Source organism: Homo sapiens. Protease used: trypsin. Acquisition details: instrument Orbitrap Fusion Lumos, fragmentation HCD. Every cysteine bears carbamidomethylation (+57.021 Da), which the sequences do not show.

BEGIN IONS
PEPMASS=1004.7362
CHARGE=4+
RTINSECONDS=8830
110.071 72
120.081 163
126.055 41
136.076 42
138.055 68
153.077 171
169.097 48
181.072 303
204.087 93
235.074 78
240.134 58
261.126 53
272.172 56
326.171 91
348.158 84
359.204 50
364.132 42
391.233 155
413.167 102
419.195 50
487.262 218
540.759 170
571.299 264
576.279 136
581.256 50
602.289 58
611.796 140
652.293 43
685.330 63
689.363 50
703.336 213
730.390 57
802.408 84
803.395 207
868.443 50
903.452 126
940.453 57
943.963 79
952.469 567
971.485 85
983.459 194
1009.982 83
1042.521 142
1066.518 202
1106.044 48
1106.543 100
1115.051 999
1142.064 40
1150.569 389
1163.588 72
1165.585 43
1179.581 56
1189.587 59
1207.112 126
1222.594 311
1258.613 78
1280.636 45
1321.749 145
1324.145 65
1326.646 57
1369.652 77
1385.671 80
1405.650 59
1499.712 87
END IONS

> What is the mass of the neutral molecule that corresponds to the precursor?
The value is 4014.916 Da, the product of (m/z − 1.00728) and 4.

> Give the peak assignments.
y2 +PR (272.172) | y3 +S (359.204) | y4 +Q (487.262) | y5 +D (602.289) | y6 +T (703.336) | y7 +V (802.408) | y8 +T (903.452) | y9 +Y (1066.518) | y10 +V (1165.585) | y12 +YG (1385.671) | y13 +N (1499.712) | y17(2+) (952.469) | y18(2+) +D (1009.982) | y20(2+) +PL (1115.051) | y21(2+) +A (1150.569) | y22(2+) +L (1207.112) | y23(2+) +M[Oxidation] (1280.636) | y24(2+) +S (1324.145) | b1 +[Carbamyl]-H (181.072) | b5 (571.299) | b9 (983.459) | b10(2+) +P (540.759) | b11(2+) +A (576.279) | b12 +A (1222.594) | b12(2+) (611.796) | b13 +F (1369.652) | b13(2+) (685.330) | y17-NH3(2+) (943.963) | y20-H2O(2+) (1106.044) | y20-NH3(2+) (1106.543) | y21-NH3(2+) (1142.064) | a1 (153.077) | internal PA (169.097) | internal SM[Oxidation] (235.074) | internal PAA (240.134) | internal M[Oxidation]L (261.126) | internal PLD (326.171) | internal SM[Oxidation]L (348.158) | internal PPPV (391.233) | internal PAED (413.167) | internal SM[Oxidation]LA (419.195) | internal PAEDPA (581.256) | immonium H (110.071) | immonium F (120.081) | immonium Y (136.076)

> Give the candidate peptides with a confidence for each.
[Carbamyl]-HPPPVPAEDPAAFSM[Oxidation]LAPLDPLGHNYGVYTVTDQSPR (85%)